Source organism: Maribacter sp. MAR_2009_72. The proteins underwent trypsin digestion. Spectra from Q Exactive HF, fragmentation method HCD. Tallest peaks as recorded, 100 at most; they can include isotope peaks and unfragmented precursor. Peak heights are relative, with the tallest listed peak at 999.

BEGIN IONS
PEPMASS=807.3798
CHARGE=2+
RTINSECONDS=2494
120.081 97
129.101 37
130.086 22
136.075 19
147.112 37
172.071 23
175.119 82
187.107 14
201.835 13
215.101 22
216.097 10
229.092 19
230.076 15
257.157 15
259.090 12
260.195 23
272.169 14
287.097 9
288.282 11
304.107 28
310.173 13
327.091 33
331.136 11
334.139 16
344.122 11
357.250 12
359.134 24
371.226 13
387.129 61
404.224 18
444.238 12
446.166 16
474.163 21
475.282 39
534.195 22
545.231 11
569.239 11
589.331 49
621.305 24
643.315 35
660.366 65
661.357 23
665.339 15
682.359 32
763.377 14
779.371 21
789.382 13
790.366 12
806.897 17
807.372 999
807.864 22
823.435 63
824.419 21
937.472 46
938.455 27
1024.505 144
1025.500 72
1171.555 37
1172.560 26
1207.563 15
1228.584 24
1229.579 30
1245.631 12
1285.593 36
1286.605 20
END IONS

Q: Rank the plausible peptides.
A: VDNGGFSNYANSQLK
How sure: confident, 99%

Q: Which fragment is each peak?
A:
- 120.081: imm(F)
- 129.101: y1-18
- 130.086: y1-17
- 136.075: imm(Y)
- 147.112: y1
- 172.071: NG internal
- 187.107: a2
- 215.101: b2
- 216.097: SQ internal
- 229.092: NGG internal
- 230.076: DN internal
- 260.195: y2
- 287.097: DNG internal
- 371.226: y3-17
- 475.282: y4
- 589.331: y5
- 643.315: y12(2+)
- 660.366: y6
- 807.372: precursor(2+)
- 823.435: y7
- 937.472: y8
- 1024.505: y9
- 1025.500: y9 isotope
- 1171.555: y10
- 1172.560: y10 isotope
- 1228.584: y11
- 1229.579: y11 isotope
- 1285.593: y12
- 1286.605: y12 isotope

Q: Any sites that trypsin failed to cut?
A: None were missed.

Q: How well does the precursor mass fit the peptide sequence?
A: We calculate m/z 807.3814, so the error is -1.9 ppm.

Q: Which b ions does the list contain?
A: b2.

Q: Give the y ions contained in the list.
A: y1, y2, y4, y5, y6, y7, y8, y9, y10, y11 and y12.